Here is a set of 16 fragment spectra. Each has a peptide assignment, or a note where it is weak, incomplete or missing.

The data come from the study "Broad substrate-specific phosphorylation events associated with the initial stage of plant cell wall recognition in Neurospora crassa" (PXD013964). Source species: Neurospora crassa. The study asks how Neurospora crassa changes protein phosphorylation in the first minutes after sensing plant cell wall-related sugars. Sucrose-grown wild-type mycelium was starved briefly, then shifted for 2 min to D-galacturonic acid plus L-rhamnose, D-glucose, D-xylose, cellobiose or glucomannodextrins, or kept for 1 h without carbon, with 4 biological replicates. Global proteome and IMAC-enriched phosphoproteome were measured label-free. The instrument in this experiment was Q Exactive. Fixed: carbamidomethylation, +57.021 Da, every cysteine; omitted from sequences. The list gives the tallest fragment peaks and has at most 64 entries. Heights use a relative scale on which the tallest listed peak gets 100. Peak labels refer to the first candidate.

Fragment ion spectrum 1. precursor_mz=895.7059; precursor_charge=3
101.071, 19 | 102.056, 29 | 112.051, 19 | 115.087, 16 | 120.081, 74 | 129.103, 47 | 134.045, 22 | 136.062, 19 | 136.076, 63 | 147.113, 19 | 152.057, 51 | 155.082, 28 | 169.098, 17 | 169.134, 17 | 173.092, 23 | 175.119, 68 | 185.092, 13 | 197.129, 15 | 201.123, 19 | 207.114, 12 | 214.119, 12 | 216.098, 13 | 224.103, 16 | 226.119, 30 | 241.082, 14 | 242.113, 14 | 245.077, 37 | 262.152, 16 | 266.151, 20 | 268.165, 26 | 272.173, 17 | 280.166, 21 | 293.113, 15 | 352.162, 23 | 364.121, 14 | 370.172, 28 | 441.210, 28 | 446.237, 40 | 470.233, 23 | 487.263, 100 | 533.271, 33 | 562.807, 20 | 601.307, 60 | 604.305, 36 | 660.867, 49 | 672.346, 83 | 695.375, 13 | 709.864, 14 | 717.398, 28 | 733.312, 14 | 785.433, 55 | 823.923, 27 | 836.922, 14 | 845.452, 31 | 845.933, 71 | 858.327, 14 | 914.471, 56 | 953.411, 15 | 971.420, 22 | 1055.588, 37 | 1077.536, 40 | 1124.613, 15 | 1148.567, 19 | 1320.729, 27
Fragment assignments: no ion series assigned
Peptide: unidentified

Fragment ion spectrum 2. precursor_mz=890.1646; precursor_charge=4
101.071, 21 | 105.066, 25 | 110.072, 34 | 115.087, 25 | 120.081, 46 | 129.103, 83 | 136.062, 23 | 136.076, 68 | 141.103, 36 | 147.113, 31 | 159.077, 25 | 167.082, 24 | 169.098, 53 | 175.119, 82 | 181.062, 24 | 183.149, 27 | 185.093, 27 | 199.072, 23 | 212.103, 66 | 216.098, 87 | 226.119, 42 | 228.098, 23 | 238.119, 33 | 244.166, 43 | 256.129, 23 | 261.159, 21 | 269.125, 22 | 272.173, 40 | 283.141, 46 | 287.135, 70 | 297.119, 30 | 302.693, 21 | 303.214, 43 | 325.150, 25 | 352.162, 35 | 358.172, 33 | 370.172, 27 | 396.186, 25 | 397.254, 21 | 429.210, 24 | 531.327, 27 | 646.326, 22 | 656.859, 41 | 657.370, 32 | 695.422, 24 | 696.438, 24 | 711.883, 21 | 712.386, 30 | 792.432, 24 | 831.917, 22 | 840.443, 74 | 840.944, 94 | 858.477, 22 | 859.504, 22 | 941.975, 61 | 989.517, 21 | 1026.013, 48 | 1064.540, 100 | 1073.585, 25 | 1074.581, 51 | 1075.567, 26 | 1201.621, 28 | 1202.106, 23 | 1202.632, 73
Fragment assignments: no ion series assigned
Peptide: no peptide assigned

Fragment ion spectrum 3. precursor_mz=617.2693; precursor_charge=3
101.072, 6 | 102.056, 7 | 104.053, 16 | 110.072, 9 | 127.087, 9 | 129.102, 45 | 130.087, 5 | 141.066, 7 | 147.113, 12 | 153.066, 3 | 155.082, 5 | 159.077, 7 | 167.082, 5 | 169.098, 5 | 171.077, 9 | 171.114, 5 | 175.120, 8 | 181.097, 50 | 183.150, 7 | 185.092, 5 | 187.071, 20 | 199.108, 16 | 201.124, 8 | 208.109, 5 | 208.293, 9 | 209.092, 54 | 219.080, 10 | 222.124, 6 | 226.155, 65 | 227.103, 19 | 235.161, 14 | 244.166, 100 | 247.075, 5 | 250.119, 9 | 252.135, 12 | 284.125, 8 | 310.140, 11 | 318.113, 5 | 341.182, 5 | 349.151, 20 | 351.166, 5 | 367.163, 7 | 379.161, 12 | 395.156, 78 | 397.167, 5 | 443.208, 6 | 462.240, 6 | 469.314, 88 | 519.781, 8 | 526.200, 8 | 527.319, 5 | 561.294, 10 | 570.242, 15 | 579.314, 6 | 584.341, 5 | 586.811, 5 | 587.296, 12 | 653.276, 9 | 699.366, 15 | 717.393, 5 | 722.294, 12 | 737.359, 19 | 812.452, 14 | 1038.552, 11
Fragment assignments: 102.056 a1; 104.053 immonium M; 129.102 y1-H2O; 130.087 y1-NH3; 147.113 y1; 159.077 internal-AD-CO; 169.098 internal-PA; 187.071 internal-AD; 199.108 a2; 209.092 b2-H2O; 219.080 internal-MS; 226.155 y2-H2O; 227.103 b2; 235.161 y4^2; 244.166 y2; 247.075 internal-DM; 284.125 internal-PAD; 318.113 internal-ADM; 341.182 y6-H2O^2; 395.156 b4-H2O; 469.314 y4; 519.781 y9^2; 526.200 b5-H2O; 561.294 y10-H3PO4^2; 570.242 internal-PELDD; 584.341 y5; 699.366 y6; 812.452 y7; 1038.552 y9
Peptide: EPADMST(+79.97)PELDDPKPK
Reliability: very likely, 90%
Other candidates: EPADMS(+79.97)TPELDDPKPK (long shot, 5%)
Modified residues: phosphorylation on T7 | Precursor mass error: +0.4 ppm

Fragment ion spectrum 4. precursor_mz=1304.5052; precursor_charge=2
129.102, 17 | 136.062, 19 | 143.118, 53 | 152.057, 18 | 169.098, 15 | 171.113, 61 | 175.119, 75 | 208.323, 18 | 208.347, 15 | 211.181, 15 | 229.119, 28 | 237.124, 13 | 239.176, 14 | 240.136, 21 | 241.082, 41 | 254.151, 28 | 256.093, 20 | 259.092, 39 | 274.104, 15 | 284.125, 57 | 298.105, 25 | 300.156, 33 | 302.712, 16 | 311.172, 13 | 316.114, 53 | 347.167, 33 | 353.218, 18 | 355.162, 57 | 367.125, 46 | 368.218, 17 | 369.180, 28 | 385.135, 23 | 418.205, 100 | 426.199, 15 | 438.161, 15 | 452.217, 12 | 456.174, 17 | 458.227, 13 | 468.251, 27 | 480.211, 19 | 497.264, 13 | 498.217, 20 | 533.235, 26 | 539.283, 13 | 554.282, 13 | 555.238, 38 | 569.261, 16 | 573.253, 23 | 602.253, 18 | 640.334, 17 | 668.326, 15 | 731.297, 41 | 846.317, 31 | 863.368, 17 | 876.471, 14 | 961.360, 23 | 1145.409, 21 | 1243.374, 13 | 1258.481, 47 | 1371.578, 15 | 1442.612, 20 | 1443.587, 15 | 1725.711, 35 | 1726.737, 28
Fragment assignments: no ion series assigned
Peptide: no reliable match

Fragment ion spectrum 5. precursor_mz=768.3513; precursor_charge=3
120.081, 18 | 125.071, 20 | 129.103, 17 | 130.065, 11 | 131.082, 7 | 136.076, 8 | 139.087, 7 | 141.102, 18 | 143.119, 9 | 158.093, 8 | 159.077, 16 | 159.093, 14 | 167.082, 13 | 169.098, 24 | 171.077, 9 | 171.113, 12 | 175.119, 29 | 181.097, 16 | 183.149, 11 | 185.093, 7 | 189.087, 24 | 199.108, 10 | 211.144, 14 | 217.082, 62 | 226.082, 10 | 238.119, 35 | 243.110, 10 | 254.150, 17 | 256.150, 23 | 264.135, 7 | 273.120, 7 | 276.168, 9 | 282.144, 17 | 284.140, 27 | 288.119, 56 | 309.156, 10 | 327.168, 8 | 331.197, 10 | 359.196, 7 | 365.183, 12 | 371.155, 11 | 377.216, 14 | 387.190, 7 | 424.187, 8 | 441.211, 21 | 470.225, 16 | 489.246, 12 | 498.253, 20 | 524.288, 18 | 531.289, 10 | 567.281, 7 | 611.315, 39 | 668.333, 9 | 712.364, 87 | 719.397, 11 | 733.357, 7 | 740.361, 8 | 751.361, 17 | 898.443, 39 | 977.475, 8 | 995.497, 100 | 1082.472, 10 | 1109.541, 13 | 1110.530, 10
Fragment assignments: no ion series assigned
Peptide: no reliable match

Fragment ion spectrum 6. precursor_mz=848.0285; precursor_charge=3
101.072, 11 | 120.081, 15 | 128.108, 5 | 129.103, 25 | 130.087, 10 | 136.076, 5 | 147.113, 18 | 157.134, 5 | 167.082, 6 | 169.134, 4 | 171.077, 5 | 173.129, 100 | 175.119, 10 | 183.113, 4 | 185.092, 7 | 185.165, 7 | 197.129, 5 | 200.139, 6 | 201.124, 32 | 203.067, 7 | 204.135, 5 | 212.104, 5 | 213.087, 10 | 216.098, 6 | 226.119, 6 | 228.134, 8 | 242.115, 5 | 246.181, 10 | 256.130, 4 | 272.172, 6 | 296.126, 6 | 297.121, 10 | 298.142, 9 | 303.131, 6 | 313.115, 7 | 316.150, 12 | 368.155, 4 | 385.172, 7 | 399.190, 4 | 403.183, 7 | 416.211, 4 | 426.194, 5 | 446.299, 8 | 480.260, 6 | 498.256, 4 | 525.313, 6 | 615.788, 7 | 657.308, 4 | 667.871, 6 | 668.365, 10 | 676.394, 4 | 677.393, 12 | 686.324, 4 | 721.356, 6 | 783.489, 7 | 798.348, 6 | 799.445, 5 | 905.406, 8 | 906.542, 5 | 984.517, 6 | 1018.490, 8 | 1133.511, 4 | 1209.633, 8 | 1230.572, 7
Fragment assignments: no ion series assigned
Peptide: not identified

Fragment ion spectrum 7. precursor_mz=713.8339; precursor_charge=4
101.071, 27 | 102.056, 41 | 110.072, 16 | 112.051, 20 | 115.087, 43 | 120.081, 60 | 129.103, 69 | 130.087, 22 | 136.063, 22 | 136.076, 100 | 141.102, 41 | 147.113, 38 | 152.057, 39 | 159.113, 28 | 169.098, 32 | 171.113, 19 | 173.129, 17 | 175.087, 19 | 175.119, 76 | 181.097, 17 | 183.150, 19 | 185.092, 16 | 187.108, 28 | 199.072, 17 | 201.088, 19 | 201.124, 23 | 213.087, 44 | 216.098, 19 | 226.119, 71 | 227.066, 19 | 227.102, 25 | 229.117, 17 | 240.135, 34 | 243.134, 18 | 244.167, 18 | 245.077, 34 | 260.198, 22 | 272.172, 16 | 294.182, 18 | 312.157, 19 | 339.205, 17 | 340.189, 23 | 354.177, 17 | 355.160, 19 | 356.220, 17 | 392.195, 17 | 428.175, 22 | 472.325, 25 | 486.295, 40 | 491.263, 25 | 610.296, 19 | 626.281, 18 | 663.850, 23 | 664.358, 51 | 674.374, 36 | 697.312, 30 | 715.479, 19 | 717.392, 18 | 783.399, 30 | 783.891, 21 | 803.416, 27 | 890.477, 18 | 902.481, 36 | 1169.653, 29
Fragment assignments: no ion series assigned
Peptide: none found

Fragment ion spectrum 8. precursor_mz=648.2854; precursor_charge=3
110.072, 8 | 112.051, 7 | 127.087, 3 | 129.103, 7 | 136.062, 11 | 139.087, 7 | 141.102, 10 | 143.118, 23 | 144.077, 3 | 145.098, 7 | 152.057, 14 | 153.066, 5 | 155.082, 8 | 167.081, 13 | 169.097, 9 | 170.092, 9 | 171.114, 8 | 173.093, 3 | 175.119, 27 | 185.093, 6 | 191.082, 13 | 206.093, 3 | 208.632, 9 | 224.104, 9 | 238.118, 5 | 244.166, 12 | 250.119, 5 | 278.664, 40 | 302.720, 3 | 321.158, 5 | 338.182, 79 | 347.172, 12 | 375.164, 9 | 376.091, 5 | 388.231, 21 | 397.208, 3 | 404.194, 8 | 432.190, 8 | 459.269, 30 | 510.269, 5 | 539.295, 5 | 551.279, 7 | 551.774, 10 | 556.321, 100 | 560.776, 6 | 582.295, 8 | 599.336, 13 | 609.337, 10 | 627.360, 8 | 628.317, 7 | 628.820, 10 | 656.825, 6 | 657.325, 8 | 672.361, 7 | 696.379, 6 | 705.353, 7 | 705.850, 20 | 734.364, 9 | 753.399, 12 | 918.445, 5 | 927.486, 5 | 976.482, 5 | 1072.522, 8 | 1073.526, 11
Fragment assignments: no ion series assigned
Peptide: no confident match

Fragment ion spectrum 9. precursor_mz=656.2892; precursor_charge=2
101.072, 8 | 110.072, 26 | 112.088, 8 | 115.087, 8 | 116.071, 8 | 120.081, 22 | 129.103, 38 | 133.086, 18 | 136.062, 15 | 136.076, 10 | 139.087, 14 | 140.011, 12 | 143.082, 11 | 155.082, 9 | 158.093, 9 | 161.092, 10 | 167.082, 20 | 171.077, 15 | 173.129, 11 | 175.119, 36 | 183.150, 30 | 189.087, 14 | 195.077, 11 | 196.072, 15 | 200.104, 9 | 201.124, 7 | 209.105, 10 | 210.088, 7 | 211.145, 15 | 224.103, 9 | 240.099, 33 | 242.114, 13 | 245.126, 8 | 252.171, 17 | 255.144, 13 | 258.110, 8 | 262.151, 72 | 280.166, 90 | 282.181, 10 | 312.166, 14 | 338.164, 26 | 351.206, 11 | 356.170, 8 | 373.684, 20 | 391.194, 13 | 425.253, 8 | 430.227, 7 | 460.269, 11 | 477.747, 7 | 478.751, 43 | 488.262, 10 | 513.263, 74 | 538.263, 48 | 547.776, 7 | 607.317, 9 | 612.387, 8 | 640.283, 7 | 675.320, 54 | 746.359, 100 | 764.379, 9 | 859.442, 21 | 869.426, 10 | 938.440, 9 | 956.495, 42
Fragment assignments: 110.072 immonium H; 112.088 immonium R-NH3; 120.081 immonium F; 158.093 y1-NH3; 161.092 a2; 171.077 b2-H2O; 175.119 y1; 183.150 internal-PL-CO; 189.087 b2; 209.105 internal-AH; 211.145 internal-PL; 245.126 y2-NH3; 258.110 b3-H3PO4; 262.151 y2; 282.181 internal-PLA; 338.164 y5^2; 356.170 internal-AHF; 373.684 y6^2; 391.194 y3; 430.227 y7^2; 478.751 y8^2; 513.263 y9-H3PO4^2; 538.263 y4; 675.320 y5; 746.359 y6; 859.442 y7; 956.495 y8
Peptide: TSS(+79.97)PLAHFESR
Reliability: near certain, 98%
Modified residues: phosphorylation on S3 | Precursor mass error: -1.4 ppm

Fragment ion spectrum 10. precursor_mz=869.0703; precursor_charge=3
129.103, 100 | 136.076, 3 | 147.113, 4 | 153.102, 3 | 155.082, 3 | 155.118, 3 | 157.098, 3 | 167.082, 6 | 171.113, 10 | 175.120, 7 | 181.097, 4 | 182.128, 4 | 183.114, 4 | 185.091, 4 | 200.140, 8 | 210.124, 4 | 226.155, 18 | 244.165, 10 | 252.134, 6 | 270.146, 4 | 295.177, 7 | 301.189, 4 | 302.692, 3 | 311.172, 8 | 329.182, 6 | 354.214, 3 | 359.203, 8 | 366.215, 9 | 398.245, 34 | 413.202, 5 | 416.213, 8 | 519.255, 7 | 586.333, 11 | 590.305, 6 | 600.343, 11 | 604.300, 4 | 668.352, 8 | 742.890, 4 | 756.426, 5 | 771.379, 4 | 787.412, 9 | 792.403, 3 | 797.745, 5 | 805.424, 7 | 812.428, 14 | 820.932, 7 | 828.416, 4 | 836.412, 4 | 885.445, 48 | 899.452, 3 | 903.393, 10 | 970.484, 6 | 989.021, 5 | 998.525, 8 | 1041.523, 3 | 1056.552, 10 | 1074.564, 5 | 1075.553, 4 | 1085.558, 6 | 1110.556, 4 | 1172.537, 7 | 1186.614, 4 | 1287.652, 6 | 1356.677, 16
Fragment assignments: no ion series assigned
Peptide: no confident match

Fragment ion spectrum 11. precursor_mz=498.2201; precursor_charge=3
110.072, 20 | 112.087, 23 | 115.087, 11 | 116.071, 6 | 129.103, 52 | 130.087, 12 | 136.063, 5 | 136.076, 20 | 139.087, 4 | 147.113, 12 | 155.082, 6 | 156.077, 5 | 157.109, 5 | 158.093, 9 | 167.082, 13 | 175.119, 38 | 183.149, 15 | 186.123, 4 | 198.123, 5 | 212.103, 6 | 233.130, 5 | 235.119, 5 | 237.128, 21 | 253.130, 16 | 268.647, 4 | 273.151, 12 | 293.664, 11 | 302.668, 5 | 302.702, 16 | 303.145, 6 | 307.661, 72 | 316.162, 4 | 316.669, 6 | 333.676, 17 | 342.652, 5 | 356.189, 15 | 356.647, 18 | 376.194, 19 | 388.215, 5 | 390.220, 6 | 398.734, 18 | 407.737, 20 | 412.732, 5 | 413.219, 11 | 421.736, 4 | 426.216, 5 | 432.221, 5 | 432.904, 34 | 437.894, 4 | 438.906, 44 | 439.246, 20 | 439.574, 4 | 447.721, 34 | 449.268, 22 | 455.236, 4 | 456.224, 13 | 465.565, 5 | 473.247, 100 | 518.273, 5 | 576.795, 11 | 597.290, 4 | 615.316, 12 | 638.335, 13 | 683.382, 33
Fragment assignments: no ion series assigned
Peptide: unidentified

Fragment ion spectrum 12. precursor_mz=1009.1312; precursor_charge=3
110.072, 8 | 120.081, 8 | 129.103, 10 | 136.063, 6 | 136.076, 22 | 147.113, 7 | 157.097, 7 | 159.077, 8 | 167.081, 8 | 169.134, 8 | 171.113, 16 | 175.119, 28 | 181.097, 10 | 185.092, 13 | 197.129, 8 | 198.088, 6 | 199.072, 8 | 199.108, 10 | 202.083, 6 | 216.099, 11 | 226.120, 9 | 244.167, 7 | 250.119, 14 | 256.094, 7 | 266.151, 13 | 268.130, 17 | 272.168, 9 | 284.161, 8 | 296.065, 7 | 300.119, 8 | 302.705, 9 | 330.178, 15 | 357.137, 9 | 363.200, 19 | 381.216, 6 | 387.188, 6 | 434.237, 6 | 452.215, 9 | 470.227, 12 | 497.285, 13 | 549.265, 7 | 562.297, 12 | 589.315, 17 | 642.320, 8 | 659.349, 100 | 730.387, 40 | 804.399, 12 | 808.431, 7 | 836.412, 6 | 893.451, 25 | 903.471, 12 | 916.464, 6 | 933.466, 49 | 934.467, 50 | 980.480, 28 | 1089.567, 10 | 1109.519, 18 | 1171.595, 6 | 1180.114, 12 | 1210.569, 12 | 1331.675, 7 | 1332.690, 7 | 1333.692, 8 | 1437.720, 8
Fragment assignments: no ion series assigned
Peptide: unidentified

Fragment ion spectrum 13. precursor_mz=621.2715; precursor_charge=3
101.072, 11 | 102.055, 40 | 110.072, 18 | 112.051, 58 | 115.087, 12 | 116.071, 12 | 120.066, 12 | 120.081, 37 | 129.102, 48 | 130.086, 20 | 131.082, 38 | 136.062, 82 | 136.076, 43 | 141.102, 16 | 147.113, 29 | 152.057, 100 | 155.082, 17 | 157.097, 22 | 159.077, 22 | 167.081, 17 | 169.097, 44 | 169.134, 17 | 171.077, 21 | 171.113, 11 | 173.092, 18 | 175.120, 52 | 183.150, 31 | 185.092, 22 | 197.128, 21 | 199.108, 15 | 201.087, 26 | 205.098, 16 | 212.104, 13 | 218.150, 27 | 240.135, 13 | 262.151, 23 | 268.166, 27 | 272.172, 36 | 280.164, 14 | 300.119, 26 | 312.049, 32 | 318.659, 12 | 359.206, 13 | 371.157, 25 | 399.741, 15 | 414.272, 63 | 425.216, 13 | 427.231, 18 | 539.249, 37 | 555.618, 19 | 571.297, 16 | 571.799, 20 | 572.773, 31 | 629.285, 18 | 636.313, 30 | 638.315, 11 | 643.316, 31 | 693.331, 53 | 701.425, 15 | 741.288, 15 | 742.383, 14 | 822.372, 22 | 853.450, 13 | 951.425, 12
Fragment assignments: 102.055 immonium E; 136.076 immonium Y; 175.120 y1; 201.087 b4-NH3^2; 262.151 y2; 318.659 y5^2; 425.216 y3; 539.249 y4; 629.285 b7-H3PO4; 636.313 y5; 638.315 y12-H3PO4^2; 693.331 y6; 742.383 b8-H3PO4; 822.372 y7; 951.425 y8
Peptide: SDSKAS(+79.97)AIAEEGPNYSR
Reliability: toss-up, 50%
Other candidates: S(+79.97)DSKASAIAEEGPNYSR (long shot, 30%); SDS(+79.97)KASAIAEEGPNYSR (long shot, 15%)

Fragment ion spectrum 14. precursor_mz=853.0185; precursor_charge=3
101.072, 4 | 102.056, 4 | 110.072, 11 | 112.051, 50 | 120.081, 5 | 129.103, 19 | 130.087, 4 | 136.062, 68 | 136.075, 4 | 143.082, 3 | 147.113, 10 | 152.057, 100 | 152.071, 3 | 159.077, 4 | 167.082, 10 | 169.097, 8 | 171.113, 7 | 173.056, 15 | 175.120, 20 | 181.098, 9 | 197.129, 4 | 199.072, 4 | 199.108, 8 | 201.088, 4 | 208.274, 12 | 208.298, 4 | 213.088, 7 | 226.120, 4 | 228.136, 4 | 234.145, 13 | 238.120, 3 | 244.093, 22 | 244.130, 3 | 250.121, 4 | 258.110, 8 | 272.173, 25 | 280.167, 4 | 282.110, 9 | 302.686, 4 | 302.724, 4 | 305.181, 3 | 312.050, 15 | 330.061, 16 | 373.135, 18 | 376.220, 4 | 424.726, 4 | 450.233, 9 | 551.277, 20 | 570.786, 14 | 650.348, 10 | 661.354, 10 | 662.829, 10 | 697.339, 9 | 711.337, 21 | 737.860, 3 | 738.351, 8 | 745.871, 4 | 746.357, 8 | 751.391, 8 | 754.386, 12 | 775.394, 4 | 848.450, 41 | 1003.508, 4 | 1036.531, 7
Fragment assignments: no ion series assigned
Peptide: unassigned

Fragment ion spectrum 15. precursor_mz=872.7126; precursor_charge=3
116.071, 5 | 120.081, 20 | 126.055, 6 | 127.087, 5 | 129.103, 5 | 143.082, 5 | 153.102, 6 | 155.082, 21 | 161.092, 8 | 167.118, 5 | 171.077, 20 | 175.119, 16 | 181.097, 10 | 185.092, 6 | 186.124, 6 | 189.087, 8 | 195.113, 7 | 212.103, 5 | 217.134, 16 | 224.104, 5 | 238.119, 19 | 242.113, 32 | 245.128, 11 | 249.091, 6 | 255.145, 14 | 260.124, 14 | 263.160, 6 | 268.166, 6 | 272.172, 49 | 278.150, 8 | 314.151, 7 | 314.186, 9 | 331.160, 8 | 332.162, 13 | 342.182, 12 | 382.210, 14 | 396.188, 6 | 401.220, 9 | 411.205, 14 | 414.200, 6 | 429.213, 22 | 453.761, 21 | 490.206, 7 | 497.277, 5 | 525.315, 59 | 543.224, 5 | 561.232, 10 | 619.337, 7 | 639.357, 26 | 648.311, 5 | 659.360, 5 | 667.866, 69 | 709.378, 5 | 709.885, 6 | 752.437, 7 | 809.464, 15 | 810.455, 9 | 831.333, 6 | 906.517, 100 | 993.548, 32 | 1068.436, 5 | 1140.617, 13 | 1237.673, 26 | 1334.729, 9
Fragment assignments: 120.081 immonium F; 127.087 internal-PG-CO; 143.082 internal-AA; 155.082 internal-PG; 161.092 a2; 167.118 internal-PP-CO; 171.077 b2-H2O; 175.119 y1; 185.092 internal-SP; 186.124 y3^2; 189.087 b2; 195.113 internal-PP; 212.103 internal-NP; 217.134 internal-PF-CO; 242.113 b3-H2O; 245.128 internal-PF; 249.091 internal-TM(+15.99); 255.145 y2-NH3; 260.124 b3; 263.160 y5^2; 268.166 internal-PGL; 272.172 y2; 314.151 internal-PFS-H2O; 331.160 b4; 332.162 internal-PFS; 342.182 internal-PPF; 382.210 internal-PGLN; 414.200 b5-H2O; 429.213 internal-PPFS; 453.761 y9^2; 497.277 y10^2; 525.315 y5; 561.232 b6-H2O; 619.337 y12^2; 639.357 y6; 667.866 y13^2; 709.378 y14-H3PO4^2; 709.885 y14-H3PO4^2+i; 752.437 y7; 809.464 y8; 810.455 y8+i; 906.517 y9; 993.548 y10; 1140.617 y11; 1237.673 y12; 1334.729 y13
Peptide: TSAATM(+15.99)SS(+79.97)NPGT(+79.97)PPFSPGLNPGVPR
Reliability: long shot, 35%
Other candidates: TSAATM(+15.99)S(+79.97)SNPGT(+79.97)PPFSPGLNPGVPR (long shot, 20%); TSAATM(+15.99)S(+79.97)S(+79.97)NPGTPPFSPGLNPGVPR (long shot, 10%); TSAAT(+79.97)M(+15.99)SSNPGT(+79.97)PPFSPGLNPGVPR (long shot, 10%); something else (long shot, 25%)

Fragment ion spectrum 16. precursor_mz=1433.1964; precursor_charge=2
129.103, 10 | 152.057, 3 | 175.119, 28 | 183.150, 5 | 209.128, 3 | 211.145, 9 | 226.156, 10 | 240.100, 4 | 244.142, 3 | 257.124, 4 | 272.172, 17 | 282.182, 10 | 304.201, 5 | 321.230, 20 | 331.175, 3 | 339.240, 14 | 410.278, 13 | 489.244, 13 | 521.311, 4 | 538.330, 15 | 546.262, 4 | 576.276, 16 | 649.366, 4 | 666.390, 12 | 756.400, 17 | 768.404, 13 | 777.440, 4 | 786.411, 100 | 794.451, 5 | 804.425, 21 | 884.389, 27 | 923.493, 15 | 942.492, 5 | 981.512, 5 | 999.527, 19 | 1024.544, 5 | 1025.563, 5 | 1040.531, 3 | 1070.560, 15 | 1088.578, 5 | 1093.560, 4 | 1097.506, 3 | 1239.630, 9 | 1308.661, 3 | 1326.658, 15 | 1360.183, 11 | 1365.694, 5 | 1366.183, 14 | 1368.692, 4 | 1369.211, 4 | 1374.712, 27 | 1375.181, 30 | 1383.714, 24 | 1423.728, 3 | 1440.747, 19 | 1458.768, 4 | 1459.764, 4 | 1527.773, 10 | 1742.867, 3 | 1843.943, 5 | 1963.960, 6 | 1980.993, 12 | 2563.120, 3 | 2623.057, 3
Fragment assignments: no ion series assigned
Peptide: unknown